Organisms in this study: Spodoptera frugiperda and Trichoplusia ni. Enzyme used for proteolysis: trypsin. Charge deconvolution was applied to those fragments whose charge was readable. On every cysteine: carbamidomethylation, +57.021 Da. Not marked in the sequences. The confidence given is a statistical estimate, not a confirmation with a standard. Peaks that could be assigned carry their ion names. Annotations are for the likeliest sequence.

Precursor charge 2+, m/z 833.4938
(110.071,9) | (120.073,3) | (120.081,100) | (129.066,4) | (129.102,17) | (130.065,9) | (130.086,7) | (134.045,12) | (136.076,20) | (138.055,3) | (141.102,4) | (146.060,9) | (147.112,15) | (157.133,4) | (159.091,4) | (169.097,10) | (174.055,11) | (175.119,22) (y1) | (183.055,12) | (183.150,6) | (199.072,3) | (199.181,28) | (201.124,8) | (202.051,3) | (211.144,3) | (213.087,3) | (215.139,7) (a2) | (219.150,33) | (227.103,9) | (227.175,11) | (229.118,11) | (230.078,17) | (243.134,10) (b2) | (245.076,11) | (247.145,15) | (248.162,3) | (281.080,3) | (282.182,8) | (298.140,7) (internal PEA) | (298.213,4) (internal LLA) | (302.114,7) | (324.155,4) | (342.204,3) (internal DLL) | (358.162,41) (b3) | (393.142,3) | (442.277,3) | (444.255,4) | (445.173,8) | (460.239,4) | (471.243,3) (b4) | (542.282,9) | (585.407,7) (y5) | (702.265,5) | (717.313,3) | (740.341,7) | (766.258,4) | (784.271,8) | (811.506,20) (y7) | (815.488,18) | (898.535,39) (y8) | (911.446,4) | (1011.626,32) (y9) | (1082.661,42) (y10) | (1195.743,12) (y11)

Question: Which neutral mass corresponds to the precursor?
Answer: Applying (m/z − 1.00728) × 2 yields 1664.973 Da.

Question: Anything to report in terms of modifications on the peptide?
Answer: No, nothing to report.

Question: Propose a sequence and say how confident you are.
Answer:
1) IEDLLALSPEAILLR, 0.99

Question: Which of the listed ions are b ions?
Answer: b2, b3 and b4.

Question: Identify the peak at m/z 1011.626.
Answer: It is y9 at m/z 1011.626: the last 9 residues (LSPEAILLR), charge 1+.

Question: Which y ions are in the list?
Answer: y1, y5, y7, y8, y9, y10 and y11.